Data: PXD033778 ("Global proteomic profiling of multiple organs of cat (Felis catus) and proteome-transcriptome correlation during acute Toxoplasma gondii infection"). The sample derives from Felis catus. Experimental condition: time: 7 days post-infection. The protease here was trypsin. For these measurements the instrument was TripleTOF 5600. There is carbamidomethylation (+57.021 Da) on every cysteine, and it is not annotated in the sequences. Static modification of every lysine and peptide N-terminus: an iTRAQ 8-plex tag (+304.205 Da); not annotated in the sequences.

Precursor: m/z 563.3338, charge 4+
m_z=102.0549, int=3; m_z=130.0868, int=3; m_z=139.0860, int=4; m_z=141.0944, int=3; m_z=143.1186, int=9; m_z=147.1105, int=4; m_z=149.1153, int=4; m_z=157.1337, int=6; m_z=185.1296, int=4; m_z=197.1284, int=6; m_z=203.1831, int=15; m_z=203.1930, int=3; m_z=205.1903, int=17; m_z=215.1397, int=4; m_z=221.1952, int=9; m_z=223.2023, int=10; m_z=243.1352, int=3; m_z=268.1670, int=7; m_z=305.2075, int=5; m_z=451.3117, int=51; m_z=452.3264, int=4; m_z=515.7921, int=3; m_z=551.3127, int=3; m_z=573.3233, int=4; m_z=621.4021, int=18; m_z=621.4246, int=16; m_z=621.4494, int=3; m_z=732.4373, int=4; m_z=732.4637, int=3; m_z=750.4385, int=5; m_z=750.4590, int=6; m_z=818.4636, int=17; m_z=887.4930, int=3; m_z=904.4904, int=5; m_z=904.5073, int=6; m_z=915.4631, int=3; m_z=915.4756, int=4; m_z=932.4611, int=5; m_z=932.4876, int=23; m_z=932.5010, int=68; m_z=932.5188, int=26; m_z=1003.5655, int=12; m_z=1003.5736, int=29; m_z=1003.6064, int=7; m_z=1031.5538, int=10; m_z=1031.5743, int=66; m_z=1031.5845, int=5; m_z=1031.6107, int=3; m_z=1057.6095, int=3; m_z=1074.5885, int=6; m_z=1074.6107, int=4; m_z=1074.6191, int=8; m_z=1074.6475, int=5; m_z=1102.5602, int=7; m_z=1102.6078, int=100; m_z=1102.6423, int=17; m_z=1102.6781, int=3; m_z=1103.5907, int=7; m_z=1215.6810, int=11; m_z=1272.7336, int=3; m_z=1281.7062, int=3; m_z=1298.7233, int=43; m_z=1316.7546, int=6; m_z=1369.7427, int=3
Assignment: REVENVAITALEGLK
Certainty: 99%
Molecular formula: C85[13C]14H172N26[15N]2O30
Precursor error: -6.4 ppm
Share of listed intensity explained: 56%
Cleavages seen: 9 of 14
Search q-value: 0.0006
Protein match: Creatine kinase S-type, mitochondrial (CKMT2, A0ABI7Z3B1)
Residues: 186-200
Protein's organism: Felis catus
Observed mass: 2249.306 Da
Order not shown by the fragments: R1-E4, A10-L11, G13-L14
Assignments:
| m/z | ion |
|---|---|
| 102.0549 | E immonium |
| 157.1337 | int(AI-28) |
| 185.1296 | int(AI) |
| 197.1284 | int(IT-18) |
| 215.1397 | int(IT) |
| 243.1352 | int(LE) |
| 451.3117 | y1 |
| 573.3233 | b2-17 |
| 621.4246 | y3 |
| 732.4637 | y4-18 |
| 750.4590 | y4 |
| 818.4636 | b4 |
| 904.5073 | a5 |
| 915.4756 | b5-17 |
| 932.5188 | b5 |
| 1003.5736 | a6 |
| 1031.5743 | b6 |
| 1074.6191 | a7 |
| 1102.6078 | b7 |
| 1215.6810 | b8 |
| 1298.7233 | b9-18 |
| 1316.7546 | b9 |